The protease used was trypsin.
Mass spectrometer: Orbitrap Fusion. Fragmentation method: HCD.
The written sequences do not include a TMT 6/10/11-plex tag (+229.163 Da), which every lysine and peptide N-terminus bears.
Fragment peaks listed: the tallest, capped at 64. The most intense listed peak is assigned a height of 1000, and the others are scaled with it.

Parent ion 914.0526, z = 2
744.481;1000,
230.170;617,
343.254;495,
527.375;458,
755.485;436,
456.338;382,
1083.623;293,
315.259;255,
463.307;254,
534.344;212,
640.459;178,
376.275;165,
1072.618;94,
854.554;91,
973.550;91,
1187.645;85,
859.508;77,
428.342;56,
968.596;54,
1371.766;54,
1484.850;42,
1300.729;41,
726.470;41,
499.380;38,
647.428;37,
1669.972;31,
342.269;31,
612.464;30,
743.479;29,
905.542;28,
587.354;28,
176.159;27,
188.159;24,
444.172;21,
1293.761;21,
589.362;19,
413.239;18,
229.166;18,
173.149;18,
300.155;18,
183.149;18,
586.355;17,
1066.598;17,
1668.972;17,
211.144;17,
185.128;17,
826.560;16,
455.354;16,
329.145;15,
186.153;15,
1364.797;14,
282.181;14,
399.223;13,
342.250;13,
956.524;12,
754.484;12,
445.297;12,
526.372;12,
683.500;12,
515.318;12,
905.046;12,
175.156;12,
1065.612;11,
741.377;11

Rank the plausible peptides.
1. IIAIDVNDPLASK (confidence 99%)

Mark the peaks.
183.149 -> PL-CO internal, 185.128 -> IA internal, 211.144 -> PL internal, 230.170 -> cleaved tag, 282.181 -> PLA internal, 300.155 -> AID internal, 315.259 -> a1, 329.145 -> DVN internal, 343.254 -> b1, 376.275 -> y1, 399.223 -> AIDV internal, 413.239 -> IAID internal, 428.342 -> a2, 444.172 -> DVND internal, 445.297 -> y2-H2O, 456.338 -> b2, 463.307 -> y2, 499.380 -> a3, 527.375 -> b3, 534.344 -> y3, 612.464 -> a4, 640.459 -> b4, 647.428 -> y4, 726.470 -> y5-H2O, 744.481 -> y5, 755.485 -> b5, 826.560 -> a6, 854.554 -> b6, 859.508 -> y6, 905.046 -> p-H2O²⁺, 905.542 -> p-NH3²⁺, 956.524 -> y7-NH3, 968.596 -> b7, 973.550 -> y7, 1065.612 -> b8-H2O, 1066.598 -> b8-NH3, 1072.618 -> y8, 1083.623 -> b8, 1187.645 -> y9, 1293.761 -> b10, 1300.729 -> y10, 1364.797 -> b11, 1371.766 -> y11, 1484.850 -> y12

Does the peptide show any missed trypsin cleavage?
None.

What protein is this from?
Inorganic pyrophosphatase (Nurf-38, O77460), residues 206 to 218; number of other genes with the same peptide: 2.

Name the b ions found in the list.
b1, b2, b3, b4, b5, b6, b7, b8, b10 and b11.

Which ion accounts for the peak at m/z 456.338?
m/z 456.338 represents b2, namely the first 2 residues (II), charge 1+.